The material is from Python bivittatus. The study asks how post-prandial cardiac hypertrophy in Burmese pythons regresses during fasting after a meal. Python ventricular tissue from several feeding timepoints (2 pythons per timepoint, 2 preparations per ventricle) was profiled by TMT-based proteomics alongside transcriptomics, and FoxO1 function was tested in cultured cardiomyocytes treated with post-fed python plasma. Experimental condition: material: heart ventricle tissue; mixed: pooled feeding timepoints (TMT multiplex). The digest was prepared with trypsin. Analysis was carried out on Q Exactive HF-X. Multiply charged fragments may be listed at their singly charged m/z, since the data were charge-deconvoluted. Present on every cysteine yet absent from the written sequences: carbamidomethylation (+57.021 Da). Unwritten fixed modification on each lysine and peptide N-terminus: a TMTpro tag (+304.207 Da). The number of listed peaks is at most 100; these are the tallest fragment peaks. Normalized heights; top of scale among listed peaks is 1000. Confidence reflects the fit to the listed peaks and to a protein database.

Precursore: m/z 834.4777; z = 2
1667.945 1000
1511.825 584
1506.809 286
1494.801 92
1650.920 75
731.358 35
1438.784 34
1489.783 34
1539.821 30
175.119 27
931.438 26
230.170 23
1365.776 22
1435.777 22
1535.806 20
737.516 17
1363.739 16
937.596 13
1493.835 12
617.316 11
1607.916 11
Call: KAENWQQR
Est. probability: 90%
Other contenders: -
Intensity explained: 49%; Protein match: Laminin subunit alpha-4 (LAMA4, A0A9F2R0Q6); Residues: 458-465; Neutral mass: 1666.941 Da
Peaks accounted for: y1 = 175.12 | y4 = 617.32 | y5 = 731.36 | b1 = 737.52 | y7 = 931.44 | b3 = 937.60 | b6 = 1365.78 | b7 = 1493.84 | precursor = 1667.95